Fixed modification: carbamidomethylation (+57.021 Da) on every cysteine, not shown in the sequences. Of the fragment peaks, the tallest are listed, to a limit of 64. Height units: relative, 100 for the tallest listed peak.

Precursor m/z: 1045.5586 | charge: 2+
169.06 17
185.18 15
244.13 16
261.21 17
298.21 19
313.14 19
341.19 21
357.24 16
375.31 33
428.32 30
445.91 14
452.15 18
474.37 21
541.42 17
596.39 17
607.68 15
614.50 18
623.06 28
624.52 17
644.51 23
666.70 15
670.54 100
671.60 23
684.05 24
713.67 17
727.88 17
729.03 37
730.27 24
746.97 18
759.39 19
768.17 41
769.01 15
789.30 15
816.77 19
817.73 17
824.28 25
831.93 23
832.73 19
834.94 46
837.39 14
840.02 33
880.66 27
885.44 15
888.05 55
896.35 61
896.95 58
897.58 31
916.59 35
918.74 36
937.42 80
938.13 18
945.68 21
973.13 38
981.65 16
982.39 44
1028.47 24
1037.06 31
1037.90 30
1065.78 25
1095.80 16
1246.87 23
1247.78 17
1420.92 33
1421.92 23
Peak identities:
* 670.54 = y6
* 1246.87 = y11
* 896.35 = y17 2+
* 185.18 = b2
* 357.24 = b4
* 428.32 = b5
* 541.42 = b6
* 1420.92 = b14
* 880.66 = b17 2+
* 937.42 = b18 2+
* 644.51 = a7
* 671.60 = y6 isotope
* 1247.78 = y11 isotope
* 1421.92 = b14 isotope
Proposed sequence: ALDGAIMTAPAHRDPELLAK
ID confidence: 99%
PTMs: none | Elemental formula: C91H152N26O28S | Mass error: +1.7 ppm | Intensity explained: 29% | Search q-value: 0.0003 | Protein: S-methyl-5'-thioadenosine phosphorylase (mtnP, A0AAX3WB10) | Position in protein: 261-280 | Taxon: Methylorubrum extorquens

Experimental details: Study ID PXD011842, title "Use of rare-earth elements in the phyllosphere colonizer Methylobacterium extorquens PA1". Species of origin: Methylorubrum extorquens PA1. Conditions of this sample: strain: PA1; material: bacterial cells. The digesting enzyme was trypsin. Fragment spectra were generated by HCD and measured on Orbitrap Fusion. Fragment masses are of low resolution, good to about 0.5 m/z.